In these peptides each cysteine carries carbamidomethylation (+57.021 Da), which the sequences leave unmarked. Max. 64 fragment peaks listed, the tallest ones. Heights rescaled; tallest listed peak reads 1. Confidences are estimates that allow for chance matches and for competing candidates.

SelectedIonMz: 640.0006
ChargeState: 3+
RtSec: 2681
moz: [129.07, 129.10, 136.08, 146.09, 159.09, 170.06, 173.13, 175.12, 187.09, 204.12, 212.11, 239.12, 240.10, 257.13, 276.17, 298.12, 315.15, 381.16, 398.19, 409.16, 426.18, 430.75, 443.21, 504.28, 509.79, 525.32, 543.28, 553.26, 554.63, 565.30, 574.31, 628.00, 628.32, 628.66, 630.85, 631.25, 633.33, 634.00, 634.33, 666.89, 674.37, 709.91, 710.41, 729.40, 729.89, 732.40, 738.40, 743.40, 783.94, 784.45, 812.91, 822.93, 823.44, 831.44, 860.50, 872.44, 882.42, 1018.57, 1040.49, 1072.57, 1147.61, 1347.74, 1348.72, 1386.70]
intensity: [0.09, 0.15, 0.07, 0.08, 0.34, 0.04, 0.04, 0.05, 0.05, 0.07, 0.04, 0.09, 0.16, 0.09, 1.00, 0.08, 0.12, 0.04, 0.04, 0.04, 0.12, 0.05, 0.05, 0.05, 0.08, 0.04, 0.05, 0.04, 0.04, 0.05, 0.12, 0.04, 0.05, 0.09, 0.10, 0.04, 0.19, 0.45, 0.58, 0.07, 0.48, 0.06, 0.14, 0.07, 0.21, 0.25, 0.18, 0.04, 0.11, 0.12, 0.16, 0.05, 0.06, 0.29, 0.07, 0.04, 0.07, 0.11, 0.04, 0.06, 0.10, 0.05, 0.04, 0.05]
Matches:
* QQWQSIEGTKLSITQ(+0.98)AV | 90%
Mods: deamidation on Q15; Error: -2.3 ppm; Explained intensity: 57%; Source protein: Paired immunoglobulin-like type 2 receptor alpha (PILRA, Q9UKJ1); Protein positions: 137-153; Order taken from the database: G8-T9, L11-S12, I13-V17
Labelled peaks: prec-NH3 3+ at 634.33, y13 2+ at 674.37, prec-H2O 3+ at 634.00, imm. W at 159.09, y15 2+ at 831.44, y7 at 732.40, y14-NH3 2+ at 729.89, y14 2+ at 738.40, b2-NH3 at 240.10, b3-NH3 at 426.18, y11 2+ at 574.31, y10 at 1018.57, y11 at 1147.61, y12 2+ at 630.85, b2 at 257.13, b2-H2O at 239.12, y10 2+ at 509.79, y8 at 860.50, b7-H2O at 882.42, y14-H2O 2+ at 729.40, y15-NH3 2+ iso1 at 823.44, b3 at 443.21, y13 at 1347.74, y15-NH3 2+ at 822.93, y8 2+ at 430.75, y11-H2O 2+ at 565.30, b12 at 1386.70, y15 3+ at 554.63, b4-H2O at 553.26, b9-H2O at 1040.49

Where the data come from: The sample comes from Homo sapiens. MS/MS fragmentation: HCD.